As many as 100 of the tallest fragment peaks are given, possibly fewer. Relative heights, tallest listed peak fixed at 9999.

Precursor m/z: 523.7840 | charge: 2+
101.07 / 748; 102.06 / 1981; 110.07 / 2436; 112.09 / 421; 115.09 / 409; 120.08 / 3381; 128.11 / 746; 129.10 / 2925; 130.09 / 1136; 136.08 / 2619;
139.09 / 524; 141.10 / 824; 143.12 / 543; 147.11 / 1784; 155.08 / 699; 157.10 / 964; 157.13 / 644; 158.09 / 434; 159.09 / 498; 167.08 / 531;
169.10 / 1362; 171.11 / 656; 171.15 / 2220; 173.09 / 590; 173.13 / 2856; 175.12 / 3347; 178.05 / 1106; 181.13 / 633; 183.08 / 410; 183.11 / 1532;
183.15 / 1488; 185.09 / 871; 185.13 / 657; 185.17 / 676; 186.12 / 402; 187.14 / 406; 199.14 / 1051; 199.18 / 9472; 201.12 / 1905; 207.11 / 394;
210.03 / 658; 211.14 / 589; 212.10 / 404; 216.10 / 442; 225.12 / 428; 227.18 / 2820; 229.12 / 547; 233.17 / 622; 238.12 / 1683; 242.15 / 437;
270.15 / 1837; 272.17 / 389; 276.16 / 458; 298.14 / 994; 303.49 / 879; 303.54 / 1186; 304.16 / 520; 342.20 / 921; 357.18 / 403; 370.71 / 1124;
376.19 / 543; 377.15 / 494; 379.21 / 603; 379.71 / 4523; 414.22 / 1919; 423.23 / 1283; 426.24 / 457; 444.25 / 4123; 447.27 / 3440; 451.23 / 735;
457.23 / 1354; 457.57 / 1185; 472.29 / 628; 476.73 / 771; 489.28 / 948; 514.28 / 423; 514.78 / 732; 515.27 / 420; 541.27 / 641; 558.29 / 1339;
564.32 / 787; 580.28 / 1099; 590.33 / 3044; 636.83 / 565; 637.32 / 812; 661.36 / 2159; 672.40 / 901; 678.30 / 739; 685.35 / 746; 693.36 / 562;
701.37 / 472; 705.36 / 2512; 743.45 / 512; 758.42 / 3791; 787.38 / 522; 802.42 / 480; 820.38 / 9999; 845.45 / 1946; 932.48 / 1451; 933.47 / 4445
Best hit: ILDFNPAEK
P(correct): 99%
Alternatives: none
Formula: C48H75N11O15 | Calculated monoisotopic mass: 1045.5444 Da | Matched intensity: 37% | Measured neutral mass: 1045.553 Da | Order taken from the database: P6-A7
Annotation: 147.11: y(1) +K; 276.16: y(2) +E; 444.25: y(4) +PA; 558.29: y(5) +N; 705.36: y(6) +F; 820.38: y(7) +D; 933.47: y(8) +L; 227.18: b(2) +IL; 342.20: b(3) +D; 129.10: y(1)-H2O; 130.09: y(1)-NH3; 426.24: y(4)-H2O; 199.18: a(2); 514.78: precursor-H2O^2; 515.27: precursor-NH3^2; 298.14: internal-PAE; 377.15: internal-DFN; 102.06: E immonium; 120.08: F immonium

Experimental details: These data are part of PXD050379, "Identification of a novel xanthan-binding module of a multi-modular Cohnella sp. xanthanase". Organism of origin: Cohnella sp. Experimental condition: strain: 56 VKM B-36720; genome: JAZDQE000000000; material: culture supernatant (secretome); extract: in-gel tryptic digest. Proteins were digested with trypsin. Fragmentation was carried out by HCD, with Q Exactive HF as the instrument.